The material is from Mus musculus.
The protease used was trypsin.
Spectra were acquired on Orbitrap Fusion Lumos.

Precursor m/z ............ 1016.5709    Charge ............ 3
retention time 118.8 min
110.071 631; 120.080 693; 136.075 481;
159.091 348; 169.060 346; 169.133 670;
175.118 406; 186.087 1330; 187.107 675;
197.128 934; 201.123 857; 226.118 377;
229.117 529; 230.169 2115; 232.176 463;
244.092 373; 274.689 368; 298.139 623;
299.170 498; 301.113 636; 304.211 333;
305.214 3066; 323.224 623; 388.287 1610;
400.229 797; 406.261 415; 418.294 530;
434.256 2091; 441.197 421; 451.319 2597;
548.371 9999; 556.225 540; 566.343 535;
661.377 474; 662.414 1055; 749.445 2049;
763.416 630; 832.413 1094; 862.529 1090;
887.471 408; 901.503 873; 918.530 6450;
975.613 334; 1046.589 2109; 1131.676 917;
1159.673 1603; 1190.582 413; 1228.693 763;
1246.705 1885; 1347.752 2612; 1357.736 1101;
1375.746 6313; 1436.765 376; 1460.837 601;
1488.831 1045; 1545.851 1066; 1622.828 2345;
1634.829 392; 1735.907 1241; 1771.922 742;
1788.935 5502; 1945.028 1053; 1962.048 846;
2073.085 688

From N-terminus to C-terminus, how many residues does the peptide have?
22 residues in total.

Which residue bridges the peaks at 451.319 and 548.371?
Delta = 97.052; match: proline (P) (residue mass 97.053).

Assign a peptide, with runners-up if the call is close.
[+304.2071]-RQTLDQLSEIGQDVGQLLSNPK[+304.2071] - 99%

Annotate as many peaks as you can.
451.32 y1, 548.37 y2, 274.69 y2 2+, 662.41 y3, 749.45 y4, 862.53 y5, 975.61 y6, 901.50 y14 2+, 918.53 b5, 1046.59 b6, 1159.67 b7, 1246.71 b8, 1375.75 b9, 1488.83 b10, 1545.85 b11, 1788.94 b13, 1945.03 b15, 2073.09 b16, 1228.69 b8-H2O, 1357.74 b9-H2O, 1771.92 b13-NH3, 1131.68 a7, 1347.75 a9, 1460.84 a10, 186.09 int. GQ, 201.12 int. LS, 229.12 int. LD, 244.09 int. DQ, 299.17 int. IGQ, 301.11 int. GQD, 305.21 cleaved tag

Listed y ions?
y1, y2, y3, y4, y5, y6 and y14.

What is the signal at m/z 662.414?
The signal at m/z 662.414 corresponds to y3, namely the last 3 residues (NPK), charge 1+.

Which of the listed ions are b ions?
b5, b6, b7, b8, b9, b10, b11, b13, b15 and b16.

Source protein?
Utrophin (Utrn, E9Q6R7), residues 584 to 605.